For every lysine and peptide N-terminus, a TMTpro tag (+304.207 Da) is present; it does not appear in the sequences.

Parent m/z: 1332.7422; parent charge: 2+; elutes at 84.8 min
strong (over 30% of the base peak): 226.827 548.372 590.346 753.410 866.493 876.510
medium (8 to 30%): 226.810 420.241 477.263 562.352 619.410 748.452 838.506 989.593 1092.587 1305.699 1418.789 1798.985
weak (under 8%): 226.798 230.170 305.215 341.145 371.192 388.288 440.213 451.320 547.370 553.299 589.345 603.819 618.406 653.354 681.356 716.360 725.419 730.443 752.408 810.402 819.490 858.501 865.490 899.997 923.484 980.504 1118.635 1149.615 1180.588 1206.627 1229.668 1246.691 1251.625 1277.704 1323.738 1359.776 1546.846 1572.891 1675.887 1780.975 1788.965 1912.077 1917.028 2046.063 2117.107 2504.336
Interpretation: DGIYLPEGGVIQEIGAEAPK (confident, 99%)
Theoretical neutral mass: 2663.4667 Da
Cleavages seen: 18 of 19
Protein match: Copper-containing nitrite reductase (Bd2608, Q6MK08)
Location: 335-354
Measured neutral mass: 2663.470 Da
Stretches of unproven order: P6-E7
Ion assignments: 451.320: y1; 548.372: y2; 619.410: y3; 748.452: y4; 819.490: y5; 876.510: y6; 989.593: y7; 1118.635: y8; 1246.691: y9; 1359.776: y10; 1572.891: y13; 1798.985: y15; 899.997: y15^2; 1912.077: y16; 420.241: b1; 477.263: b2; 590.346: b3; 753.410: b4; 866.493: b5; 1092.587: b7; 1149.615: b8; 1206.627: b9; 1305.699: b10; 1418.789: b11; 1546.846: b12; 1675.887: b13; 1788.965: b14; 1917.028: b16; 2046.063: b17; 2117.107: b18; 730.443: y4-H2O; 858.501: y6-H2O; 1229.668: y9-NH3; 1780.975: y15-H2O; 562.352: a3; 725.419: a4; 1277.704: a10; 1323.738: prec-H2O^2; 341.145: PEGG internal; 371.192: IQE internal; 440.213: PEGGV internal; 553.299: PEGGVI internal; 305.215: cleaved tag

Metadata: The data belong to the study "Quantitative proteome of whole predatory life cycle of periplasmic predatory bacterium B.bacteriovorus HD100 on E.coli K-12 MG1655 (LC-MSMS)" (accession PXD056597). organism=Bdellovibrio bacteriovorus HD100. Sample details: strain: HD100 and K-12 MG1655; material: cell pellet; genotype: wild type; medium: Ca/HEPES buffer. enzyme=trypsin. Spectra from Orbitrap Fusion Lumos.